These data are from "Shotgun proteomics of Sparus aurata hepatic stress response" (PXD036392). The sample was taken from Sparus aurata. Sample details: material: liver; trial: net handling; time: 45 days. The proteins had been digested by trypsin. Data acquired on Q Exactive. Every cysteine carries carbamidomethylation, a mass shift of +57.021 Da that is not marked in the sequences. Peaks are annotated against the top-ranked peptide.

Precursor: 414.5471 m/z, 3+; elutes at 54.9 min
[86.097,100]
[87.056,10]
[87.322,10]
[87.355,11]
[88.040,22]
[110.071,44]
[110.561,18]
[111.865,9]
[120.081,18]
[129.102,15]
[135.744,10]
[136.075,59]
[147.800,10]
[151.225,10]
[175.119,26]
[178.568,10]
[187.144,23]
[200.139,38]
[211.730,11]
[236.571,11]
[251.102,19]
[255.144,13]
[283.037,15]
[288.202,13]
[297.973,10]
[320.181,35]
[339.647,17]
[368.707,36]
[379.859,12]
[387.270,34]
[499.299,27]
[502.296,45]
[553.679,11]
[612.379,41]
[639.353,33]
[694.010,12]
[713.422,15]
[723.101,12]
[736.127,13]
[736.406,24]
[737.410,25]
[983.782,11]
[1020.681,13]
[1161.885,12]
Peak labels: y1 175.12, y2 288.20, y3 387.27, y4 502.30, y5 639.35, y5²⁺ 320.18, y6 736.41, y6²⁺ 368.71, a1 87.06, a2 200.14, L/I immonium 86.10, D immonium 88.04, H immonium 110.07, Y immonium 136.08
Proposed sequence: NLDYPHDVLR
Confidence: firm
Other contenders: none found
Modified residues: none
Monoisotopic mass: 1240.6200 Da
Error: -0.5 ppm
Explained intensity: 54%
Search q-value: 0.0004
Stretches of unproven order: N1-Y4